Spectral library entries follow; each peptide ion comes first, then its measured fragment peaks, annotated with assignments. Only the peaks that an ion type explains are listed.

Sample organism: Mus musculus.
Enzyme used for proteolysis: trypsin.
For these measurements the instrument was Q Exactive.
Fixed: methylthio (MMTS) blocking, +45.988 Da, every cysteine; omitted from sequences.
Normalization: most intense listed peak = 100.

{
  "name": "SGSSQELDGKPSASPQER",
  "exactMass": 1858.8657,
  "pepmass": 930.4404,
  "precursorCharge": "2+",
  "peaks": [[175.120,7,"y1"],[232.093,3,"b3"],[258.108,3,"internal QE"],[429.173,3,"b5-H2O"],[529.272,18,"y4"],[558.221,8,"b6-H2O"],[576.228,7,"b6"],[616.304,8,"y5"],[671.305,3,"b7-H2O"],[689.311,5,"b7"],[804.340,12,"b8"],[814.904,3,"y15++"],[858.427,3,"y16++"],[871.426,100,"y8"],[921.929,15,"prec-NH3++"],[1056.551,27,"y10"],[1171.569,16,"y11"],[1284.656,11,"y12"],[1413.698,8,"y13"]]
}
Certainty: 99%

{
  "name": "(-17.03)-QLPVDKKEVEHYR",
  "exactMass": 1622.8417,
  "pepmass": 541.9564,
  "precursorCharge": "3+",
  "peaks": [[136.076,14,"imm Y"],[175.119,47,"y1"],[197.129,67,"a2"],[312.156,21,"internal PVD"],[322.180,6,"b3"],[338.184,14,"y2"],[467.250,100,"y11+++"],[475.239,28,"y3"],[480.751,15,"y7++"],[536.286,10,"prec-NH3+++"],[544.797,37,"y8++"],[602.310,45,"y9++"],[604.282,28,"y4"],[651.844,38,"y10++"],[700.370,34,"y11++"],[703.354,23,"y5"],[832.394,31,"y6"],[960.486,20,"y7"]]
}
Certainty: 99%